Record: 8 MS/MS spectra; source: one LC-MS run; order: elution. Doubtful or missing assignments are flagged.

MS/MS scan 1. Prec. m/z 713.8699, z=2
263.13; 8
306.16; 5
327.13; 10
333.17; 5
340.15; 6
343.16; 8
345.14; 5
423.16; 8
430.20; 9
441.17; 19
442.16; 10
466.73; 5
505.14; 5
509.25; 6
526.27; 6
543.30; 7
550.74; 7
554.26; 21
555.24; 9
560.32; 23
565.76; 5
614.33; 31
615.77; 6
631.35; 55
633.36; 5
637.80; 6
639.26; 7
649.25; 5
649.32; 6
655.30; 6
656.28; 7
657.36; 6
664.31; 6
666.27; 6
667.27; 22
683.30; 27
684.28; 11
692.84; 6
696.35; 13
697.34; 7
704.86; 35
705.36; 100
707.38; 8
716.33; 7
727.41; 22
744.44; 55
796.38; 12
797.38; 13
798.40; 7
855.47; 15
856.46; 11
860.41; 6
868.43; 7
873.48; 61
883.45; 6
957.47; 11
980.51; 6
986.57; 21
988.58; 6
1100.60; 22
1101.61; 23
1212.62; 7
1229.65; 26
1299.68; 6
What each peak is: 705.36 [p-NH3++]; 873.48 [y(8)+]; 744.44 [y(7)+]; 631.35 [y(6)+]; 704.86 [p-H2O++]; 614.33 [y(6)-NH3+]; 683.30 [b(6)+]; 1229.65 [y(11)+]; 560.32 [y(5)+]; 1101.61 [y(10)+ isotope]; 1100.60 [y(10)+]; 727.41 [y(7)-NH3+]; 554.26 [b(5)+]; 986.57 [y(9)+]; 441.17 [b(4)+]; 855.47 [y(8)-H2O+]; 796.38 [b(7)+]; 856.46 [y(8)-NH3+]; 327.13 [b(3)+]; 430.20 [y(4)-NH3+]; 423.16 [b(4)-H2O+]; 1212.62 [y(11)-NH3+]; 980.51 [b(9)+]; 666.27 [b(6)-NH3+]
Peptide call: QS(-h2o)ENLELAINSAR
Probability: 85%
Runners-up: something unlisted [15%]

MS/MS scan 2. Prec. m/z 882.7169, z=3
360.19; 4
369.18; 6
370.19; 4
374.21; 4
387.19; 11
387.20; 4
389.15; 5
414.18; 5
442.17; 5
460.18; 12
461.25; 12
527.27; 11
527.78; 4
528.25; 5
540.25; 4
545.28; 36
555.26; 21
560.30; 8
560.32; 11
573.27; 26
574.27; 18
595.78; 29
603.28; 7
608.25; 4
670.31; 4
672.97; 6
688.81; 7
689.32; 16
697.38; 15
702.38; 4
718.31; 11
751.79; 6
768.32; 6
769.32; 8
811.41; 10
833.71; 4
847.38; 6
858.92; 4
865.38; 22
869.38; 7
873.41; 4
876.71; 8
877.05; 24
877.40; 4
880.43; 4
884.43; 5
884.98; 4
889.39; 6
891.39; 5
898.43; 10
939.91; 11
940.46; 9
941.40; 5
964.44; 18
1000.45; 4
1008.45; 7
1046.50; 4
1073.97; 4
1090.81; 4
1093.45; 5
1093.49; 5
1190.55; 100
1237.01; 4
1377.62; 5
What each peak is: 877.05 [p-NH3+++]; 697.38 [y(6)+]; 461.25 [y(4)+]; 560.32 [y(5)+]; 527.27 [y(9)++]; 939.91 [y(15)++]; 811.41 [y(7)+]; 940.46 [y(8)+]; 876.71 [p-H2O+++]; 1008.45 [y(16)++]; 889.39 [y(14)++]; 768.32 [b(6)+]; 1093.45 [b(17)++]; 374.21 [y(3)+]
Peptide call: C(pyrocam)LTC(cam)LHTFC(cam)EQC(cam)IENHVSAQR
Probability: 70%
Runners-up: something unlisted [30%]

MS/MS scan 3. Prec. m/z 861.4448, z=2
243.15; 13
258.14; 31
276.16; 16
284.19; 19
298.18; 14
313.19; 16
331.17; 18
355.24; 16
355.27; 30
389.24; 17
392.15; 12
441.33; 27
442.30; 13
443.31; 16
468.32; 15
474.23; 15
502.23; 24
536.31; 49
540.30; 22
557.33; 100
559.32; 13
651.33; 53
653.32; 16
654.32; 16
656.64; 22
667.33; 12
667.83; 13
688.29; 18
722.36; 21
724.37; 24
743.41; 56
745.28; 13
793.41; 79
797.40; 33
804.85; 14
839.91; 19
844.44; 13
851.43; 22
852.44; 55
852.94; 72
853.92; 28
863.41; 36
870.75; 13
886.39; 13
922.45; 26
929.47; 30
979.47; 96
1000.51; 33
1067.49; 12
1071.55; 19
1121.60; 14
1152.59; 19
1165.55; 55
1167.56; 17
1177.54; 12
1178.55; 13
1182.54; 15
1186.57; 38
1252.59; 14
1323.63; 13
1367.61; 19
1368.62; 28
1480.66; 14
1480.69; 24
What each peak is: 557.33 [b(5)+]; 979.47 [y(9)+]; 793.41 [y(7)+]; 852.94 [p-NH3++]; 743.41 [b(6)+]; 852.44 [p-H2O++]; 1165.55 [y(10)+]; 651.33 [y(5)+]; 536.31 [y(4)+]; 1186.57 [b(11)+]; 797.40 [y(14)++]; 1000.51 [b(9)+]; 929.47 [b(8)+]; 922.45 [y(8)+]; 540.30 [b(5)-NH3+]; 722.36 [y(6)+]; 1071.55 [b(10)+]; 389.24 [y(3)+]; 667.83 [b(12)++ isotope]; 442.30 [b(4)+]; 667.33 [b(12)++]
Peptide call: KVLTDWGEAADFVE(me)K
Probability: 35%
Runners-up: something unlisted [65%]

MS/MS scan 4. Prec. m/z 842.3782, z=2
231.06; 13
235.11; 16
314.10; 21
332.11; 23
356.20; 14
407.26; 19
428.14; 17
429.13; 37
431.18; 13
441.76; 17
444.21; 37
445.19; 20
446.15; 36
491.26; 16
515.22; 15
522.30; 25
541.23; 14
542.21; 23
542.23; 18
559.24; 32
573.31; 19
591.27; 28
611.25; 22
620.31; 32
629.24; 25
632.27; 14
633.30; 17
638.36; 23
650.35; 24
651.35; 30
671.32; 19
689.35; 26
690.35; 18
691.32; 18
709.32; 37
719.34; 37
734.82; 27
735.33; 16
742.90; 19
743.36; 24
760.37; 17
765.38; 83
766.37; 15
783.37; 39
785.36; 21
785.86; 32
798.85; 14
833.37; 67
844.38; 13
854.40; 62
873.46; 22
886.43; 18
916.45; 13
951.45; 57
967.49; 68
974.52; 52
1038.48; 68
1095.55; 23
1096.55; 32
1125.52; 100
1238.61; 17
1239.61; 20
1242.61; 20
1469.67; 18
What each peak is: nothing assigned
Peptide call: unknown

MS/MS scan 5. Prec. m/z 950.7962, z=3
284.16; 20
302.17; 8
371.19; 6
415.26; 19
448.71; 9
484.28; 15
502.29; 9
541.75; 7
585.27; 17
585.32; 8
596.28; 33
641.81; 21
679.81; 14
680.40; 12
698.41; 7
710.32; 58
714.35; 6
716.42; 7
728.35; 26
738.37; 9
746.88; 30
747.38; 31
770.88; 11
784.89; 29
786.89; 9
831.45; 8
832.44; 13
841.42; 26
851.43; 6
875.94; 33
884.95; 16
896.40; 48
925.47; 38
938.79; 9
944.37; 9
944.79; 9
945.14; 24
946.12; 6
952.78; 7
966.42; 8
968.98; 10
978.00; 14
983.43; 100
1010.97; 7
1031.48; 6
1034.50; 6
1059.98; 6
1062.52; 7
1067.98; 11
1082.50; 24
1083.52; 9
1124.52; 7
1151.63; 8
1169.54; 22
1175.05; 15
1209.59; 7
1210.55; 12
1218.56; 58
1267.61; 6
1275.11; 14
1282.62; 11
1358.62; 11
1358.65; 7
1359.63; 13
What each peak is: 983.43 [y(8)+]; 710.32 [y(6)+]; 896.40 [y(7)+]; 596.28 [y(5)+]; 1082.50 [y(9)+]; 1169.54 [y(10)+]; 641.81 [y(11)++]; 284.16 [b(3)-H2O+]; 415.26 [b(4)+]; 585.27 [y(10)++]; 484.28 [b(5)-H2O+]; 1282.62 [y(11)+]; 448.71 [y(7)++]; 502.29 [b(5)+]; 585.32 [b(6)-H2O+]; 831.45 [b(8)+]; 966.42 [y(8)-NH3+]; 302.17 [b(3)+]; 716.42 [b(7)+]; 698.41 [b(7)-H2O+]; 541.75 [y(9)++]
Peptide call: STILSTIDC(cam)HPEVILSVSWNYNGSR as its M+2 isotope
Probability: 90%

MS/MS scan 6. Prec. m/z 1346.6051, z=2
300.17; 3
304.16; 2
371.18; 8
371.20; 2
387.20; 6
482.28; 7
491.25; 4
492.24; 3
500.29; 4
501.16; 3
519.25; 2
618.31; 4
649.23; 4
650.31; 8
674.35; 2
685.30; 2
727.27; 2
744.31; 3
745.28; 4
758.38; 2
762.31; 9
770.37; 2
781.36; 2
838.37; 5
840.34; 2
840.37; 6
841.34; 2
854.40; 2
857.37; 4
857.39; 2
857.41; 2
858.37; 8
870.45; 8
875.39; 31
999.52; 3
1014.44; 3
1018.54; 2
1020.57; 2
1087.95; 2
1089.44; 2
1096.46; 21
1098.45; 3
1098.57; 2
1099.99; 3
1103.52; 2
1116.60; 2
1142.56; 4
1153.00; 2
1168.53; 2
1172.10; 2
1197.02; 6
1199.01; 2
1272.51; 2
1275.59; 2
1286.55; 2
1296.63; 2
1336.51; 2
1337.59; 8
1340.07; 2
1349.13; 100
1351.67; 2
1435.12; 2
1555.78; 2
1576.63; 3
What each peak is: 1096.46 [y(19)++]; 650.31 [y(6)+]; 1337.59 [p-NH3++]; 371.18 [int(LPC(cam))]; 870.45 [b(7)+]; 482.28 [b(4)-H2O+]; 387.20 [b(3)+]; 838.37 [y(8)+]; 500.29 [b(4)+]; 300.17 [b(2)+]; 492.24 [y(4)+]; 999.52 [b(8)-H2O+]; 1087.95 [y(19)-NH3++]; 304.16 [y(2)+]; 1153.00 [y(20)++]; 1098.57 [b(9)-H2O+]; 1116.60 [b(9)+]; 1286.55 [y(12)+]; 781.36 [y(7)+]
Peptide call: LWSLPC(cam)IFVC(cam)ENNGYGMGTSTQ(deam)R as its M+1 isotope
Probability: 70%
Runners-up: something unlisted [30%]

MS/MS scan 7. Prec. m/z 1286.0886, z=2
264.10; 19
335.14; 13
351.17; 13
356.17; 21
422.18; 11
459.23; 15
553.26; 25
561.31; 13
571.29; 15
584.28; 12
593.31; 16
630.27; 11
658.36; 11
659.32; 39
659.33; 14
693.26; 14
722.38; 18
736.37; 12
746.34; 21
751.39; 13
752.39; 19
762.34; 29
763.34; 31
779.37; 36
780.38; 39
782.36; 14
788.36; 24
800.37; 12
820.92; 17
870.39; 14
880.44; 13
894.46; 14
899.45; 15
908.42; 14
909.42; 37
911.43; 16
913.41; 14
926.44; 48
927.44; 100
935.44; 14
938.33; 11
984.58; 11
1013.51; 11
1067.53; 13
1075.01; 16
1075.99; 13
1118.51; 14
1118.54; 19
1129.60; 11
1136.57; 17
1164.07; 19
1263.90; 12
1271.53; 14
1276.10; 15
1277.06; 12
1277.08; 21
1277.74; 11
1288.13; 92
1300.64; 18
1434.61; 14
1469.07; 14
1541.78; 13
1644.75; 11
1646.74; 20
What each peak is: 927.44 [b(8)+ isotope]; 926.44 [b(8)+]; 780.38 [b(7)+ isotope]; 909.42 [b(8)-NH3+]; 779.37 [b(7)+]; 763.34 [b(7)-NH3+ isotope]; 762.34 [b(7)-NH3+]; 553.26 [y(4)+]; 752.39 [a(7)+ isotope]; 1136.57 [b(10)+]; 1075.01 [y(18)++]; 782.36 [y(6)+]; 908.42 [b(8)-H2O+]; 1434.61 [y(12)+]; 1271.53 [y(11)+]; 913.41 [y(7)+]; 1118.51 [y(19)++]; 751.39 [a(7)+]; 335.14 [b(3)+]; 1277.06 [p-NH3++]; 1644.75 [y(14)+]; 422.18 [b(4)+]
Peptide call: YGNSPFLFPLYGN(deam)GEMTQAFC(cam)R as its M+1 isotope
Probability: 65%
Runners-up: something unlisted [35%]

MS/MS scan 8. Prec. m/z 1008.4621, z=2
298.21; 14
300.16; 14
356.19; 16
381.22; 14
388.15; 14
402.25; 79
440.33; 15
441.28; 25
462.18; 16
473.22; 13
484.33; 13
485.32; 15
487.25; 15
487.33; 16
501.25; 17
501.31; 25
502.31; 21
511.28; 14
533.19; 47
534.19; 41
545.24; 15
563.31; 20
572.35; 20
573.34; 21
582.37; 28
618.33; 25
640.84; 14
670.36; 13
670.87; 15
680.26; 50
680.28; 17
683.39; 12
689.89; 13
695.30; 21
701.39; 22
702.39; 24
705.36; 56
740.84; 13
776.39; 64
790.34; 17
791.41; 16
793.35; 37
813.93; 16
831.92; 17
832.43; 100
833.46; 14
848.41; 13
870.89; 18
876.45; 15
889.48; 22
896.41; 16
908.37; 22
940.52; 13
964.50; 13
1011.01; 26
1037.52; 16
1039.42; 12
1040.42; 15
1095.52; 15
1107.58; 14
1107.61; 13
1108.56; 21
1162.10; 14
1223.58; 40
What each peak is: 832.43 [y(7)+]; 402.25 [y(3)+]; 680.26 [b(5)+]; 533.19 [b(4)+]; 1223.58 [y(10)+]; 793.35 [b(6)+]; 501.31 [y(4)+]; 701.39 [y(6)+]; 908.37 [b(7)+]; 1108.56 [y(9)+]; 572.35 [y(5)+]; 300.16 [int(EAV)]; 683.39 [y(6)-H2O+]
Peptide call: (pyro)-EYEEFLDEFMEAVVQR
Probability: 75%
Runners-up: something unlisted [25%]

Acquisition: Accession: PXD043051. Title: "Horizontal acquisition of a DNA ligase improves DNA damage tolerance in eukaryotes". The sample originates from Adineta vaga. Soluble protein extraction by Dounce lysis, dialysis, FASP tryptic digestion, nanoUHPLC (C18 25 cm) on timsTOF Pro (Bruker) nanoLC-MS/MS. Experimental condition: material: whole animal soluble protein extract. Cleavage enzyme: trypsin. The data come from timsTOF Pro.